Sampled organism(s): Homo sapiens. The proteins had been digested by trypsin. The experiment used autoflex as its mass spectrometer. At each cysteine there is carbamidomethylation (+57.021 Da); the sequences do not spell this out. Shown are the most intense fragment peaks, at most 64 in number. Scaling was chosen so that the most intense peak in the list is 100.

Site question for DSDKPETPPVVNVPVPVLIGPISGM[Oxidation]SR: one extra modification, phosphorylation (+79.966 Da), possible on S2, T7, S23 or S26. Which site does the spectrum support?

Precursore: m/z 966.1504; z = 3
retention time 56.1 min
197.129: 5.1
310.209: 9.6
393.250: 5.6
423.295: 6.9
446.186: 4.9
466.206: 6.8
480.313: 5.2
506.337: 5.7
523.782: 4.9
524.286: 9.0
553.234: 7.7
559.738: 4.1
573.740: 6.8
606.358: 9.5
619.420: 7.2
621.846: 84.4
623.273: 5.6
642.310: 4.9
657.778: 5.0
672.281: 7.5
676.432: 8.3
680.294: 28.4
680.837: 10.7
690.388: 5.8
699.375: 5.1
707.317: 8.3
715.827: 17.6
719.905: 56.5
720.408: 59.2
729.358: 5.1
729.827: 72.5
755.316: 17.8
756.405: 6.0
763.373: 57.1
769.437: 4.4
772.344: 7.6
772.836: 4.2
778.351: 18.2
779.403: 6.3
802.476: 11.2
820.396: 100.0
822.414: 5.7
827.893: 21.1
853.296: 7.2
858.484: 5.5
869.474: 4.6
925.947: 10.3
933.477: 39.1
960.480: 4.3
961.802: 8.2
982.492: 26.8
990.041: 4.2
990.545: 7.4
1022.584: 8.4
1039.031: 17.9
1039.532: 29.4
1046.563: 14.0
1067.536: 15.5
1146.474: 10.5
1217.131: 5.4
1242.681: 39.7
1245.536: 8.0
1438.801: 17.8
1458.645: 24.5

b4 at 446.186 and b6 at 672.281 can be matched with the modification on T7, but not with it on S2. The evidence from y12++ at 621.846, b13++ at 729.827 and y8 at 820.396 fits T7 and not S23. What is seen for y12++ at 621.846, b13++ at 729.827 and y8 at 820.396 fits T7 and does not fit S26. So it is T7: DSDKPET[Phospho]PPVVNVPVPVLIGPISGM[Oxidation]SR.

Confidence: 0.98
What each peak is:
m/z 197.129: int(PV)
m/z 310.209: int(PVL)
m/z 393.250: int(PPVV)
m/z 423.295: int(PVLI)
m/z 446.186: b4
m/z 466.206: y4
m/z 480.313: int(PVLIG)
m/z 523.782: y10++
m/z 553.234: y5
m/z 573.740: b10++
m/z 606.358: int(PPVVNV)
m/z 619.420: int(PVPVLI)
m/z 621.846: y12++
m/z 623.273: b11++
m/z 672.281: b6
m/z 680.294: b12++
m/z 680.837: b13-H3PO4++
m/z 699.375: y7-CH4SO
m/z 719.905: y14++
m/z 720.408: y14++ M+1
m/z 729.358: b14-H3PO4++
m/z 729.827: b13++
m/z 755.316: b7-H3PO4
m/z 763.373: y7
m/z 769.437: y15++
m/z 778.351: b14++
m/z 820.396: y8
m/z 827.893: b15++
m/z 853.296: b7
m/z 925.947: b17++
m/z 933.477: y9
m/z 960.480: precursor-NH3+++
m/z 982.492: b18++
m/z 990.041: b19-H3PO4++
m/z 990.545: b19-H3PO4++ M+1
m/z 1022.584: y20++
m/z 1039.031: b19++
m/z 1039.532: b19++ M+1
m/z 1046.563: y10
m/z 1067.536: b20++
m/z 1146.474: b10
m/z 1217.131: y23-H2O++
m/z 1242.681: y12
m/z 1245.536: b11
m/z 1438.801: y14
m/z 1458.645: b13